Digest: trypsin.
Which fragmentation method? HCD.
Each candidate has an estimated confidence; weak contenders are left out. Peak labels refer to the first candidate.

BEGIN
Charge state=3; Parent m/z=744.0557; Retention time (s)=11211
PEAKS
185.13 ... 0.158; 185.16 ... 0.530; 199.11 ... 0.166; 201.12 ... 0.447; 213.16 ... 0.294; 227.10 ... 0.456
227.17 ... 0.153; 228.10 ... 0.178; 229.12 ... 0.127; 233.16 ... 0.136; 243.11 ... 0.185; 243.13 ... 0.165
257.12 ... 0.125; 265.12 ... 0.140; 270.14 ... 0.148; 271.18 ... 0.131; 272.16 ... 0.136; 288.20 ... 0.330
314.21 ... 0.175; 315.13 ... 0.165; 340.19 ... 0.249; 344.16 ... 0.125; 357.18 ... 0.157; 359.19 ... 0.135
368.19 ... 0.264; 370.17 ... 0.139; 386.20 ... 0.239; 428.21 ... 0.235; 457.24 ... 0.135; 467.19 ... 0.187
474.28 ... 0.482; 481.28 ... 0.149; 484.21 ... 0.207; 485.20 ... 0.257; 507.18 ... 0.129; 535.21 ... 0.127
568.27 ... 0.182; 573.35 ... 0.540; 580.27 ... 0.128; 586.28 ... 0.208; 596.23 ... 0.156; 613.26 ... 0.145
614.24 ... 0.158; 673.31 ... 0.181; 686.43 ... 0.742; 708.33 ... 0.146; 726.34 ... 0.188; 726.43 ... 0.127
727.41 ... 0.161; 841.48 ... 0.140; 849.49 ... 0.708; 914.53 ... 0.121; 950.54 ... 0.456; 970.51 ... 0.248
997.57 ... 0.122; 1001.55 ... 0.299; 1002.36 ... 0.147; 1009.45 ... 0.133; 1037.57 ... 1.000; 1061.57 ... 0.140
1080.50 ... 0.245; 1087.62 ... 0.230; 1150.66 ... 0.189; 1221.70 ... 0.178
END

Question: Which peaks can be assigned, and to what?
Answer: 185.13 is int(AL), 185.16 is a2, 201.12 is int(LS), 213.16 is b2, 229.12 is int(VE), 243.11 is int(NQ), 265.12 is int(TY), 271.18 is y2-NH3, 272.16 is int(ALS), 288.20 is y2, 314.21 is a3, 474.28 is y3, 535.21 is int(EYNQ), 573.35 is y4, 686.43 is y5, 849.49 is y6, 950.54 is y7, 1009.45 is b8, 1037.57 is y8, 1080.50 is b9, 1150.66 is y9, 1221.70 is y10

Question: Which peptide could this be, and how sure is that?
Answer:
1) IVEYNQFDALSTYLVWLR 0.99

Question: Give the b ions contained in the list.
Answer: b2, b8 and b9.

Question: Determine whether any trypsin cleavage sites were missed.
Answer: None present.